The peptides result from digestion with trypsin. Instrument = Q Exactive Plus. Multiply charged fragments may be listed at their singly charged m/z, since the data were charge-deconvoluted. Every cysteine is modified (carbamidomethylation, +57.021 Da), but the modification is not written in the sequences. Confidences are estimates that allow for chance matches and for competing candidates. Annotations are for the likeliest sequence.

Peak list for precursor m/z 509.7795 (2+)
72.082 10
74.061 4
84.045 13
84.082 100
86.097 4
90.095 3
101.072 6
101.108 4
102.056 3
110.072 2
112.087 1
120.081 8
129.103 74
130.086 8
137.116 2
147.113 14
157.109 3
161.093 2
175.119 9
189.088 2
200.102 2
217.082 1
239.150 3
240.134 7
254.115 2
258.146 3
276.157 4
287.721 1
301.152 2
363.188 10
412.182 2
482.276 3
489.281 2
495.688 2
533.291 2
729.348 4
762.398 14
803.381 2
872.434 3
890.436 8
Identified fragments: 72.08 [immonium V], 84.05 [immonium E-H2O], 84.08 [immonium K-NH3], 101.07 [immonium Q], 101.11 [a1], 102.06 [immonium E], 129.10 [y1-H2O], 130.09 [y1-NH3], 147.11 [y1], 239.15 [b2-H2O], 240.13 [b2-NH3], 258.15 [y2-H2O], 276.16 [y2], 301.15 [internal ASAA], 363.19 [y3], 533.29 [y5], 762.40 [y8], 872.43 [b9]
Ranking:
* KQASAAVSEK [0.99]
Formula: C42H75N13O16
Theoretical neutral mass: 1017.5455 Da
Precursor mass error: -1.0 ppm
Share of listed intensity explained: 80%
Precursor neutral mass: 1017.544 Da